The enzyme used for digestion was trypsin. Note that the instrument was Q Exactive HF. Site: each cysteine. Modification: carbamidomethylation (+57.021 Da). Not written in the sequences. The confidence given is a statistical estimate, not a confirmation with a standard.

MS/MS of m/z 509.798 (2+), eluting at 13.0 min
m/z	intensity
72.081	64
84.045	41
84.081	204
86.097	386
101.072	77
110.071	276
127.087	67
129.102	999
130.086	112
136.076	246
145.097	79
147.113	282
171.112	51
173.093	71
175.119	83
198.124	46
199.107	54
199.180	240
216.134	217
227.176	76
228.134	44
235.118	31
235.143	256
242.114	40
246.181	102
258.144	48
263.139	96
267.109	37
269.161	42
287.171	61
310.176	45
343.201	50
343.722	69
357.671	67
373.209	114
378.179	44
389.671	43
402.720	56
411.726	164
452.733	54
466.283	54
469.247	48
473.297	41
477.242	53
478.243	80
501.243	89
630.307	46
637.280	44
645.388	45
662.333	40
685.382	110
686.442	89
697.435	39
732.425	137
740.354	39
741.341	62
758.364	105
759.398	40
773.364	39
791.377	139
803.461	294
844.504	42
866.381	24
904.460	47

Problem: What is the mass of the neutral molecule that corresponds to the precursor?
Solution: The expression (m/z − 1.00728) × 2 evaluates to 1017.581 Da.

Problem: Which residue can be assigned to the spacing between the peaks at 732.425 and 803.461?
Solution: It works out to 71.036, which fits alanine (A) (residue mass 71.037).

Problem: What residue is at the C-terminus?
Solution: Lysine (K).

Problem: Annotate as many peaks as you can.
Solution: 147.113: y1+ +K, 645.388: y7+, 732.425: y8+ +S, 803.461: y9+ +A, 466.283: y10++ +K, 216.134: b2+ +SK, 287.171: b3+ +A, 759.398: b9+, 129.102: y1-H2O+, 130.086: y1-NH3+, 198.124: b2-H2O+, 199.107: b2-NH3+, 269.161: b3-H2O+, 84.081: imm. K-NH3, 86.097: imm. L/I

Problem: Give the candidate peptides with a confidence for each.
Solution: SKASTAAAAIK (firm)

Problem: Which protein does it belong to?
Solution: E1 ubiquitin-activating enzyme (A0A7M7T829), residues 523 to 533.